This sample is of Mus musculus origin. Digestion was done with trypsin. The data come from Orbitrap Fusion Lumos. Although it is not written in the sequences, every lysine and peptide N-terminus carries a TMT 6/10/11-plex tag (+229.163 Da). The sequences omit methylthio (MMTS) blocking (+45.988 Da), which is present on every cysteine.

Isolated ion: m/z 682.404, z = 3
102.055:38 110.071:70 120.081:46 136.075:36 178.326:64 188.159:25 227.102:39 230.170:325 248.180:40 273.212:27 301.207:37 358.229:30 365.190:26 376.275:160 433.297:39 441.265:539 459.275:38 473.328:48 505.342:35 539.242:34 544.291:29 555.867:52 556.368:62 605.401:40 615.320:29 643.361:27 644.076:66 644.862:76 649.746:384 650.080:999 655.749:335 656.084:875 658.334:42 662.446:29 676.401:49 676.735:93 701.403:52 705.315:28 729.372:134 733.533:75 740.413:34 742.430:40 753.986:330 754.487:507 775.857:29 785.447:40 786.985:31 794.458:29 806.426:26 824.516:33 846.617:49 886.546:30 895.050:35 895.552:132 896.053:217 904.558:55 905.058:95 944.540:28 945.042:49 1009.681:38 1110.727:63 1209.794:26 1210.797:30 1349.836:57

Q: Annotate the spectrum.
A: 376.275 -> y1 +K | 733.533 -> y2 +K | 846.617 -> y3 +L | 1009.681 -> y4 +Y | 505.342 -> y4^2 | 1110.727 -> y5 +T | 555.867 -> y5^2 | 1209.794 -> y6 +V | 605.401 -> y6^2 | 753.986 -> y9^2 +PSL | 301.207 -> b1 +A | 358.229 -> b2 +G | 539.242 -> b3 +T(+79.97) | 441.265 -> b3-H3PO4 | 705.315 -> b5-H2O | 273.212 -> a1 | 649.746 -> prec-H3PO4^3 | 676.401 -> prec-H2O^3 | 676.735 -> prec-NH3^3 | 136.075 -> imm(Y) | 230.170 -> tag ion | 556.368 -> y5^2 isotope | 754.487 -> y9^2 isotope | 1210.797 -> y6 isotope

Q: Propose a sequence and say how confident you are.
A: {"AGT(+79.97)PSLVTYLKK": "99%"}